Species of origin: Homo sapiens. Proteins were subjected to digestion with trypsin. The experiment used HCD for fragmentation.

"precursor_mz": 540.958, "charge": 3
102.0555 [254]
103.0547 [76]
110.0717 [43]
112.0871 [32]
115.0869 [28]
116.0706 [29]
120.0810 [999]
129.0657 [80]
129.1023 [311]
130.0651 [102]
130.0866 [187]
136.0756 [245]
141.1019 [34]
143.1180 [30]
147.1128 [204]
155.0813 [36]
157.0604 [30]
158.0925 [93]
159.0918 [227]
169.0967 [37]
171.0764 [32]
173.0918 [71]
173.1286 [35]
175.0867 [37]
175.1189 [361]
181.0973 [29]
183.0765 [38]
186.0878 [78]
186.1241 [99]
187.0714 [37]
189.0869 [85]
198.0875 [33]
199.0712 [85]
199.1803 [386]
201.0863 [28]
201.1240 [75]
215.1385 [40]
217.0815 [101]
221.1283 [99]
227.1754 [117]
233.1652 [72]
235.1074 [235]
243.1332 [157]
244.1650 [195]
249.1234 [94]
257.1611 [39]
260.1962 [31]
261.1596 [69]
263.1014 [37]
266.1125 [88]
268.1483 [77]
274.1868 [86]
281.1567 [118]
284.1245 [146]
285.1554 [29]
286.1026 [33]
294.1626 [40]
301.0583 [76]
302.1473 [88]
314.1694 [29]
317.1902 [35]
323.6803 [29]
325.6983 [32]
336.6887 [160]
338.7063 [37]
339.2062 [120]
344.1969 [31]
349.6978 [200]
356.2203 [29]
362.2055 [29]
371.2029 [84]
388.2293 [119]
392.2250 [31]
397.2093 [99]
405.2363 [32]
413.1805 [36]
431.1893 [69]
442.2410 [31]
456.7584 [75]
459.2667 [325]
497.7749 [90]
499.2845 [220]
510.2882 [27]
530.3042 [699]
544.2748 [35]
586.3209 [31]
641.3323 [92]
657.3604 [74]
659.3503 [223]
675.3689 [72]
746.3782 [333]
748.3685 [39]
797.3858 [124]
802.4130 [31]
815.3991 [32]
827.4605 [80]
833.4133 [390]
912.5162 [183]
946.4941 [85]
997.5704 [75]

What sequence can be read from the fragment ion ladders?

Precursor neutral mass is 1619.852 Da (m/z 540.958, charge state 3+).

y ladder (C-terminus first), start = water + proton (19.018):
y1 175.1189: +156.1011 = R
y2 274.1868: +99.0679 = V
y3 388.2293: +114.0425 = N
y4 459.2667: +71.0374 = A
y5 530.3042: +71.0375 = A
y6 659.3503: +129.0461 = E
y7 746.3782: +87.0279 = S
y8 833.4133: +87.0351 = S
y9 946.4941: +113.0808 = L/I
The last y ion falls 674.37 short of MH+, which corresponds to an unassigned stretch

b series (read from the N-terminus; start 1.007, a proton):
b2 227.1754: +226.1681 = maybe L/I + L/I
b3 356.2203: +129.0449 = E
b(n) 675.3689: +319.1486 = possibly R + Y

What the steps support is (226.1681 Da)E(319.1486 Da)LSSEAANVR; they leave the rest open. Any L could be I.

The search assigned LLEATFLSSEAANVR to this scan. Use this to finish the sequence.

226.1681: LL, 226.168 by calculation
319.1486: ATF, 319.153 by calculation
The peptide's calculated mass is 1619.852 Da.

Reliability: firm, 99%
Ions assigned:
- y1, 175.1189
- y2, 274.1868
- y3, 388.2293
- y4, 459.2667
- y5, 530.3042
- y6, 659.3503
- y7, 746.3782
- y8, 833.4133
- y9, 946.4941
- b2, 227.1754
- b3, 356.2203
- b6, 675.3689
- y1-NH3, 158.0925
- y2-NH3, 257.1611
- y3-NH3, 371.2029
- y4-NH3, 442.2410
- y6-H2O, 641.3323
- y8-H2O, 815.3991
- b5-H2O, 510.2882
- b6-H2O, 657.3604
- a2, 199.1803
- int. AT-H2O, 155.0813
- int. AT, 173.0918
- int. LS-CO, 173.1286
- int. EA-H2O, 183.0765
- int. AN, 186.0878
- int. SE-CO, 189.0869
- int. SE-H2O, 199.0712
- int. EA, 201.0863
- int. LS, 201.1240
- int. LE-CO, 215.1385
- int. SE, 217.0815
- int. TF-CO, 221.1283
- int. FL-CO, 233.1652
- int. LE, 243.1332
- int. TF, 249.1234
- int. FL, 261.1596
- int. ANV, 285.1554
- int. LEA, 314.1694
- int. TFL-H2O, 344.1969
- int. TFL, 362.2055
- Imm-E, 102.0555
- Imm-R-NH3, 112.0871
- Imm-F, 120.0810